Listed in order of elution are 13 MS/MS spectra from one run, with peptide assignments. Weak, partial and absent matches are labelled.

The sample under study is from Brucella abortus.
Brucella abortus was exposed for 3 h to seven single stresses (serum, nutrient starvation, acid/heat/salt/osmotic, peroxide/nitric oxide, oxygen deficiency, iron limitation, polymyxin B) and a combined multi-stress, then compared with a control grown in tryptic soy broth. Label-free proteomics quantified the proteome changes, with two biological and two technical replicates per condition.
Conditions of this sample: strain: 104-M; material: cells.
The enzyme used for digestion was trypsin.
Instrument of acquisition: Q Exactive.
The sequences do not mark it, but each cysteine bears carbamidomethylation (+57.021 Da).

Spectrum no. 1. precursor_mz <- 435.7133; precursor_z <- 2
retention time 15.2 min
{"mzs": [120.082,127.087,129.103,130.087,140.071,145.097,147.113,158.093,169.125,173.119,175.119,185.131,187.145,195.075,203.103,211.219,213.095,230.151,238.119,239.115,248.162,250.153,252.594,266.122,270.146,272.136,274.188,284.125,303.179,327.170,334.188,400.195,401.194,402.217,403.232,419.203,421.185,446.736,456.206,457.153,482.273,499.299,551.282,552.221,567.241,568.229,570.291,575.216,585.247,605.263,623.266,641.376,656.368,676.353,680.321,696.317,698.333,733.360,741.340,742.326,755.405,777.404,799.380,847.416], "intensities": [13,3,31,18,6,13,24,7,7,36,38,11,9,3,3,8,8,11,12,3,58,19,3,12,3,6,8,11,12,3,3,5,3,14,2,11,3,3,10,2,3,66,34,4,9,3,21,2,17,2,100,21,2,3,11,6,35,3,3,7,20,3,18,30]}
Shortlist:
1. ATIEADTK + a sodium ion in place of a proton (+21.982 Da) (site open)	0.90
Protein: Probable peptidyl-prolyl cis-trans isomerase (ppi, Q57D43)
Residues: 189-196
Fragment matches:
- y1-H2O, 129.103
- y1-NH3, 130.087
- a2, 145.097
- y1, 147.113
- y2-H2O, 230.151
- y2, 248.162
- y5-H2O²⁺, 284.125
- y7²⁺, 400.195
- y4, 456.206
- y5-H2O, 567.241
- y5-NH3, 568.229
- y5, 585.247
- b6-H2O, 605.263
- b6, 623.266
- y6-H2O, 680.321
- y6, 698.333
- y7, 799.380

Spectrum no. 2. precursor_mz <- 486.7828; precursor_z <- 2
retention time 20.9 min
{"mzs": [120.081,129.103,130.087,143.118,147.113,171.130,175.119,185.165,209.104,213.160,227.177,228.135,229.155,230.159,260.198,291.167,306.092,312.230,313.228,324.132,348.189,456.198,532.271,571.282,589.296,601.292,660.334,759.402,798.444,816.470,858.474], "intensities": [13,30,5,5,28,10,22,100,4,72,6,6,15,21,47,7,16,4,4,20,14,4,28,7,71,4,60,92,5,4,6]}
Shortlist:
1. IVVAGPSGSGK with an M+1 precursor	0.99
Calculated monoisotopic mass: 970.5447 Da
Backbone bonds with an ion: 8 of 10
Protein: Amino acid ABC transporter, ATP-binding protein (BruAb1_0762, Q57E04)
Residues: 58-68
Fragment matches:
- y1-H2O, 129.103
- y1-NH3, 130.087
- y1, 147.113
- a2, 185.165
- b2, 213.160
- internal VAG, 228.135
- y3, 291.167
- b3, 312.230
- y4, 348.189
- y6, 532.271
- y7-H2O, 571.282
- y7, 589.296
- y8, 660.334
- y9, 759.402
- y10, 858.474

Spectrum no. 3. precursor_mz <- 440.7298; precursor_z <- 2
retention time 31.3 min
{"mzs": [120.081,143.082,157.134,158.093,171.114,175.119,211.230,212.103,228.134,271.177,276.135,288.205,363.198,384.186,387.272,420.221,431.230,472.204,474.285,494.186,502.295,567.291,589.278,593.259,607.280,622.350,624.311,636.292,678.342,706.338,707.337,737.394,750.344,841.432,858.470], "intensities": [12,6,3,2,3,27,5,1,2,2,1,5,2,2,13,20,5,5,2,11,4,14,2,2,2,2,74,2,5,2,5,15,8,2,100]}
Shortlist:
1. INEDVLR, carrying a sodium ion in place of a proton (+21.982 Da) at an undetermined site	0.90
Protein: Small ribosomal subunit protein bS6 (rpsF, Q57ER2)
Residues: 81-87
Fragment matches:
- y1-NH3, 158.093
- y1, 175.119
- b2, 228.134
- y2-NH3, 271.177
- y2, 288.205
- y6²⁺, 384.186
- y3, 387.272
- b4, 494.186
- y4, 502.295
- b5, 593.259
- y5-NH3, 636.292
- a6, 678.342
- b6, 706.338
- y6-NH3, 750.344

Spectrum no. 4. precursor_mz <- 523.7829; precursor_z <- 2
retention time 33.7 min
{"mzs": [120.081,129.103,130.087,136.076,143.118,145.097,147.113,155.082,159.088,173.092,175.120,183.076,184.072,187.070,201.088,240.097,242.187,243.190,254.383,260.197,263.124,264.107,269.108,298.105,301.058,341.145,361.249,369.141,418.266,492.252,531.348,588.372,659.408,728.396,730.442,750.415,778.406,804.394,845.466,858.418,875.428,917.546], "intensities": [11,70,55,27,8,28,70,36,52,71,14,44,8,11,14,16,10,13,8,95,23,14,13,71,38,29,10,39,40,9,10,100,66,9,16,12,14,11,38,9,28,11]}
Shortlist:
1. EADAAGLGTLK with an M+1 precursor	0.99
Calculated monoisotopic mass: 1044.5451 Da
Backbone bonds with an ion: 9 of 10
Protein: Uncharacterized protein (BruAb1_1909, Q57AW5)
Residues: 23-33
Fragment matches:
- y1-H2O, 129.103
- y1-NH3, 130.087
- y1, 147.113
- a2, 173.092
- b2-H2O, 183.076
- internal AD, 187.070
- b2, 201.088
- y2-H2O, 242.187
- y2, 260.197
- b3-H2O, 298.105
- y3, 361.249
- b4-H2O, 369.141
- y4, 418.266
- y5, 531.348
- y6, 588.372
- y7, 659.408
- y8, 730.442
- y9, 845.466

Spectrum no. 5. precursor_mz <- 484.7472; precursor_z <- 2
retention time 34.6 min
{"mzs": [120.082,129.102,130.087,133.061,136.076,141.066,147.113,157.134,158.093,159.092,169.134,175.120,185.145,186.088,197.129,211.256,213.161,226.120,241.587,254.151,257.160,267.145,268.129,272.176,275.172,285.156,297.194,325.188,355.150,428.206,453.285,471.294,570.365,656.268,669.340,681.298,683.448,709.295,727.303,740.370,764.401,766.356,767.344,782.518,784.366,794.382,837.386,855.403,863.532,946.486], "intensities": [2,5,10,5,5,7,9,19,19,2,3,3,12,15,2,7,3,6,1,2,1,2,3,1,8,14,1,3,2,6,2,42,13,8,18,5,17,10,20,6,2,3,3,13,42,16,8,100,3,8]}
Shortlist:
1. IADNICIK plus a sodium ion in place of a proton (+21.982 Da), site not determined	0.90
Protein: Probable transaldolase (tal, Q57B82)
Residues: 76-83
Fragment matches:
- y1-H2O, 129.102
- y1-NH3, 130.087
- y1, 147.113
- a2, 157.134
- y7²⁺, 428.206
- a6, 681.298
- b6, 709.295
- y6-H2O, 766.356
- y6-NH3, 767.344
- y6, 784.366
- y7-H2O, 837.386
- y7, 855.403

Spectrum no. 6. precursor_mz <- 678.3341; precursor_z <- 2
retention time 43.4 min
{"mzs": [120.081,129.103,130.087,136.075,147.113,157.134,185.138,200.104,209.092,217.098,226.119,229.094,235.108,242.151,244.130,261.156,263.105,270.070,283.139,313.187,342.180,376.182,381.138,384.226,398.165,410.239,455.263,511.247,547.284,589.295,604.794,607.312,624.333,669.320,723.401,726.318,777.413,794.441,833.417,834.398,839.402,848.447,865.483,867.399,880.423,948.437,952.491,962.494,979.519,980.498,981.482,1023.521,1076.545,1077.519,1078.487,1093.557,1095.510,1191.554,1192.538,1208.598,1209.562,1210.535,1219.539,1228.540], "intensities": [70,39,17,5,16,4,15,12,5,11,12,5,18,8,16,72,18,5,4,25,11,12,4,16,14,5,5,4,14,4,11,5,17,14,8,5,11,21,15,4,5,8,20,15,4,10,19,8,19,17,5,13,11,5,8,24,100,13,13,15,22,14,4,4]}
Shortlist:
1. FDNNAAVLIDNK with a sodium ion in place of a proton (+21.982 Da); the site is not settled	0.90
Protein: Large ribosomal subunit protein uL14 (rplN, Q57CR8)
Residues: 79-90
Fragment matches:
- imm F, 120.081
- y1-H2O, 129.103
- y1-NH3, 130.087
- y1, 147.113
- internal NN, 229.094
- a2, 235.108
- internal AAV, 242.151
- y2-NH3, 244.130
- y2, 261.156
- b2, 263.105
- y3-NH3, 381.138
- y3, 398.165
- y4, 511.247
- y10²⁺, 547.284
- y11²⁺, 604.794
- y5-NH3, 607.312
- y5, 624.333
- precursor-H2O²⁺, 669.320
- y6, 723.401
- y7-NH3, 777.413
- y7, 794.441
- y8-NH3, 848.447
- y8, 865.483
- y9-NH3, 962.494
- y9, 979.519
- y10-NH3, 1076.545
- b10-NH3, 1078.487
- y10, 1093.557
- b10, 1095.510
- b11-H2O, 1191.554
- b11-NH3, 1192.538
- y11, 1208.598
- b11, 1209.562

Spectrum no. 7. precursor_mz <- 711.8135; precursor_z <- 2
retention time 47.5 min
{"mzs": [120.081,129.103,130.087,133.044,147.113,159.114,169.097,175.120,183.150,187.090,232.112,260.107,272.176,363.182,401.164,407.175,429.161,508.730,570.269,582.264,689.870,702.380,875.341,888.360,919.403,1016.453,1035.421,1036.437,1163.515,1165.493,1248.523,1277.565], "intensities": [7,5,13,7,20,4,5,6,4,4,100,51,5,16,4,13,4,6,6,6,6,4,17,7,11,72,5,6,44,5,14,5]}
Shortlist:
1. CVFPAYDQCIK with a sodium ion in place of a proton (+21.982 Da) (unlocalised)	0.90
Protein: Glycine--tRNA ligase alpha subunit (glyQ, Q57EW2)
Residues: 246-256
Fragment matches:
- imm F, 120.081
- y1-H2O, 129.103
- y1-NH3, 130.087
- a1, 133.044
- y1, 147.113
- internal PA, 169.097
- a2, 232.112
- b2, 260.107
- b3, 407.175
- y8²⁺, 508.730
- y9²⁺, 582.264
- b7, 875.341
- y7, 919.403
- y8, 1016.453
- y9, 1163.515

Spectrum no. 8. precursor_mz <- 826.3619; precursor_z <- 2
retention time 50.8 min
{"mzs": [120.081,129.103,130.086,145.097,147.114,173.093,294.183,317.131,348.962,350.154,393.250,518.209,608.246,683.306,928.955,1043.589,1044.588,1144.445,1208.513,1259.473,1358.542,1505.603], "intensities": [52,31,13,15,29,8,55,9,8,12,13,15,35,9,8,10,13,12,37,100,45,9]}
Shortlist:
1. TADGVTEMTTDDVFK plus a sodium ion in place of a proton (+21.982 Da), site not determined	0.40
Fragment matches:
- imm F, 120.081
- y1-H2O, 129.103
- y1-NH3, 130.086
- a2, 145.097
- y1, 147.114
- b2, 173.093
- y2, 294.183
- y3, 393.250
- b11, 1144.445
- y10, 1208.513
- b12, 1259.473
- b13, 1358.542
- b14, 1505.603

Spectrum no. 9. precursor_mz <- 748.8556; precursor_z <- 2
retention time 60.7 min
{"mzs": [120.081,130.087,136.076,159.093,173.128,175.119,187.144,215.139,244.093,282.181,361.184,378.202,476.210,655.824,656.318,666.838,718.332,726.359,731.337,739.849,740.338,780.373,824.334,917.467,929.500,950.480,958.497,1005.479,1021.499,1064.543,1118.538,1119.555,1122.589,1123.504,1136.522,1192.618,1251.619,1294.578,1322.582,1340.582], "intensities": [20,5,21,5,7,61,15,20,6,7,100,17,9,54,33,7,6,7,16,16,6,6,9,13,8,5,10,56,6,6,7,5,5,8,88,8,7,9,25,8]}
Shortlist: unknown

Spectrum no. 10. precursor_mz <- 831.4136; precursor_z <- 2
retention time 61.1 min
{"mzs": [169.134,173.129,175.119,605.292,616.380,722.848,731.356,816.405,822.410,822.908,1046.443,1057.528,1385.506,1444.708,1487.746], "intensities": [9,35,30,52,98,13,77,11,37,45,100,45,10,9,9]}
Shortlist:
1. SIPVADYYDGLALSR with a sodium ion in place of a proton (+21.982 Da) (unlocalised)	0.40
Fragment matches:
- a2, 173.129
- y1, 175.119
- b6, 605.292
- y6, 616.380
- y13-NH3²⁺, 722.848
- y13²⁺, 731.356
- precursor-H2O²⁺, 822.410
- precursor-NH3²⁺, 822.908
- b9, 1046.443
- y9, 1057.528

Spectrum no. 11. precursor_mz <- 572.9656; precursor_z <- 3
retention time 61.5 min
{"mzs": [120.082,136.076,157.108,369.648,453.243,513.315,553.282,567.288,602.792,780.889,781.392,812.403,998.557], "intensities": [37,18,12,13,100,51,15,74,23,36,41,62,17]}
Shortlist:
1. RPGWSLDALADAPLGR + a sodium ion in place of a proton (+21.982 Da) (site open)	0.40
Fragment matches:
- y1-H2O, 157.108
- y9²⁺, 453.243
- y5, 513.315
- precursor-NH3³⁺, 567.288
- b11²⁺, 602.792
- y15²⁺, 780.889
- y15²⁺ M+1, 781.392
- b7, 812.403

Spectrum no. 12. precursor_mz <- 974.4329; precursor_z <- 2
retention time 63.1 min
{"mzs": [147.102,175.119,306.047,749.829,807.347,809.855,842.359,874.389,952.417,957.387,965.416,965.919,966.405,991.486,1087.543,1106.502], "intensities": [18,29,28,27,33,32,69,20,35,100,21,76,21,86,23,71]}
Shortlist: unassigned

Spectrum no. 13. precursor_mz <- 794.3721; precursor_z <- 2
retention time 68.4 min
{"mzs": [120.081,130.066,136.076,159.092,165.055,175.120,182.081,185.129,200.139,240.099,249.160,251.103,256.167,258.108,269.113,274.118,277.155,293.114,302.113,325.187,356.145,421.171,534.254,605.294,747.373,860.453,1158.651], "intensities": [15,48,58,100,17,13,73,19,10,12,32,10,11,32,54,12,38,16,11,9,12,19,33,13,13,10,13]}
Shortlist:
1. LYEQIAAAADWSSY	0.90
Calculated monoisotopic mass: 1586.7253 Da
Backbone bonds with an ion: 6 of 13
Protein: Acetyltransferase, GNAT family (BruAb1_1881, Q57AZ1)
Residues: 133-146
Fragment matches:
- imm Y, 136.076
- imm W, 159.092
- y1, 182.081
- internal IA, 185.129
- internal EQ-H2O, 240.099
- a2, 249.160
- y2-H2O, 251.103
- internal IAA, 256.167
- internal EQ, 258.108
- y2, 269.113
- internal WS, 274.118
- b2, 277.155
- internal YE, 293.114
- internal DW, 302.113
- y3, 356.145
- internal YEQ, 421.171
- b4, 534.254
- b8, 860.453